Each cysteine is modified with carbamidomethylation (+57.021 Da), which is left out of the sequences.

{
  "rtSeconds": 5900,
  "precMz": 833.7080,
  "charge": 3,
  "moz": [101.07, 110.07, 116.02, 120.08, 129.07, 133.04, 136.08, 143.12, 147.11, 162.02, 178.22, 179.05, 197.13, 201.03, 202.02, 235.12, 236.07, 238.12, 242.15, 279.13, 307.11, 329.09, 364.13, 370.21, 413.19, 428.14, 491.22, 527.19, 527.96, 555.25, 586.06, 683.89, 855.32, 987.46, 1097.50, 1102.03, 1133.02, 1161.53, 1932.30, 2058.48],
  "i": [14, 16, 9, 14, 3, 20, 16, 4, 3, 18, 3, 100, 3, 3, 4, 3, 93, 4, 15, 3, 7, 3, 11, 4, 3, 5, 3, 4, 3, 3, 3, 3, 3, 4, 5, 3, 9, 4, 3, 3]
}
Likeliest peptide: AGLQNSDMEFVQFHPTGIYGAGC
Certainty: 0.90
Close rivals: none in contention
Chemical formula: C109H159N29O35S2
Calculated monoisotopic mass: 2498.0995 Da
Precursor error: +1.1 ppm
Share of listed intensity explained: 75%
Bonds covered: 8 of 22
Observed mass: 2498.102 Da
Cleavage: one end was not made by the enzyme
Labelled peaks: 179.05: y1 | 236.07: y2 | 133.04: immonium C(cam) | 136.08: immonium Y | 110.07: immonium H | 242.15: b3 | 101.07: a2 | 120.08: immonium F | 364.13: y4 | 307.11: y3 | 527.19: y5 | 370.21: b4 | 129.07: b2 | 235.12: internal HP | 413.19: internal QFH

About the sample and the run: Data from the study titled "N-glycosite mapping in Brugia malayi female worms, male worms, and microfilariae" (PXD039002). Sample: Brugia malayi. Recorded for this sample: material: whole worms; time: adult female; treatment: PNGase F deglycosylation in 18O water; extract: total tryptic peptides (no enrichment). Protein cleavage by trypsin. MS2 spectra: HCD, acquired on Q Exactive.